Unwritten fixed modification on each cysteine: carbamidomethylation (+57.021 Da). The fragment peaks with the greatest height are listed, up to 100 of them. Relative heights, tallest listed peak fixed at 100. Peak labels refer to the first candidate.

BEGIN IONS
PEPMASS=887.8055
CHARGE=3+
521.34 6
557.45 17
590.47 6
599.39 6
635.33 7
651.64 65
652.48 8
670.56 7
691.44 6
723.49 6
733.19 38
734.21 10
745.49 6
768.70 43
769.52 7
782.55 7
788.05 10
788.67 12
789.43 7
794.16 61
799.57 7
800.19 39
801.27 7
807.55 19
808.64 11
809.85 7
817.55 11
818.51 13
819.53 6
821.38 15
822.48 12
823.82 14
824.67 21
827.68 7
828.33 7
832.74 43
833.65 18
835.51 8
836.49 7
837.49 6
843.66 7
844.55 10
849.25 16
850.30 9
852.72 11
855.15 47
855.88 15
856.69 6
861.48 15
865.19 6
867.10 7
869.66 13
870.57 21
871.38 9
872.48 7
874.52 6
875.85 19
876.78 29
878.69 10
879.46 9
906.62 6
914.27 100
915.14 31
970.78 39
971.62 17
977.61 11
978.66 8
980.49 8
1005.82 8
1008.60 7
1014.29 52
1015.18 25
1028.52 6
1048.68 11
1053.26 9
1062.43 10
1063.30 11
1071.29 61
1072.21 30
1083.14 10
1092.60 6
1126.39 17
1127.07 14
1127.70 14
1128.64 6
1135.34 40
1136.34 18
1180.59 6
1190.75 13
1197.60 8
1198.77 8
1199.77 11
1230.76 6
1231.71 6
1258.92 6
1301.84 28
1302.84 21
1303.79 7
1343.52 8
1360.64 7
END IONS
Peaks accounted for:
- 557.45: y5
- 906.62: y8 +VHL
- 977.61: y9 +A
- 1048.68: y10 +A
- 1301.84: y13 +PGV
- 651.64: y13²⁺
- 733.19: y14²⁺ +Y
- 768.70: y15²⁺ +A
- 832.74: y16²⁺ +Q
- 914.27: y17²⁺ +Y
- 970.78: y18²⁺ +L
- 1014.29: y19²⁺ +S
- 1071.29: y20²⁺ +N
- 1135.34: y21²⁺ +Q
- 800.19: y22³⁺ +Q
- 521.34: b4
- 635.33: b5 +N
- 835.51: b7 +SL
- 1197.60: b10 +YQA
- 1360.64: b11 +Y
- 878.69: b16²⁺
- 1053.26: b19²⁺ +VHL
- 980.49: b8-H2O
- 1180.59: b10-NH3
- 869.66: b16-H2O²⁺
- 807.55: y7 or b14²⁺
- 1126.39: b9 or y21-H2O²⁺
- 978.66: y9 isotope
- 1302.84: y13 isotope
Assignment: YTQQNSLYQAYPGVAAVHLPLTVK [secure]
Modified residues: none; Molecular formula: C123H189N31O35; Order taken from the database: Y1-T2, P12-V14, V17-L19, P20-K24

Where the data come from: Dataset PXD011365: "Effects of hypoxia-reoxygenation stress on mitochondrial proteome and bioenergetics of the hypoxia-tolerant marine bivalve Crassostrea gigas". The sample was obtained from Magallana gigas. Sample conditions: material: gill mitochondria; extract: phosphoprotein-enriched mitochondrial proteins. The proteins had been digested by trypsin. Fragment m/z values are accurate only to about 0.5.